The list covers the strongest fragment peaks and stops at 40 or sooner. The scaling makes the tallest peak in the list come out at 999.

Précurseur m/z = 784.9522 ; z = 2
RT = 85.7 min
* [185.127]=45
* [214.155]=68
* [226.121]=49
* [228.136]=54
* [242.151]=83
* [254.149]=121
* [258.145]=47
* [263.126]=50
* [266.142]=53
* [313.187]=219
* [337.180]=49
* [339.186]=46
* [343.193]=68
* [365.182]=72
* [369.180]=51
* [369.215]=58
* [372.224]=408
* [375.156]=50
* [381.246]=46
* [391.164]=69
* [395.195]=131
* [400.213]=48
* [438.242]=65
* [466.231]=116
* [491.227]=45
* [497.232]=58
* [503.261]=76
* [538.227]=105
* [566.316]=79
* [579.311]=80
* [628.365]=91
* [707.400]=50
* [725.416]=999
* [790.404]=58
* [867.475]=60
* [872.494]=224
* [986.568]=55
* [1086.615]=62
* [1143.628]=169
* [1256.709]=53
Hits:
#1 ALQLGTLFPPAEALK	0.99
Calculated mass: 1567.8974 Da
Precursor mass error: -4.8 ppm
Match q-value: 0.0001
Protein: Enoyl-CoA delta isomerase 1, mitochondrial (Eci1, P23965)
Neutral mass: 1567.890 Da
Identified fragments: b2 185.127 | b3 313.187 | PPAEA internal 466.231 | PPAEAL internal 579.311 | y6 628.365 | y7-H2O 707.400 | y7 725.416 | y8 872.494 | y10 1086.615 | y11 1143.628 | y12 1256.709

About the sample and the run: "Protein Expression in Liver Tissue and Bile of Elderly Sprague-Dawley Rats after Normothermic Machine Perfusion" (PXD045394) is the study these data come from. Derived from Rattus norvegicus. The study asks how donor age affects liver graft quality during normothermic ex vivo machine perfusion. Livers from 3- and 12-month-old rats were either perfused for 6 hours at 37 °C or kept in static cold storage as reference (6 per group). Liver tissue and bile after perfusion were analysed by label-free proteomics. Experimental condition: strain: Sprague-Dawley; material: liver tissue. Protease: trypsin. Instrument | impact II.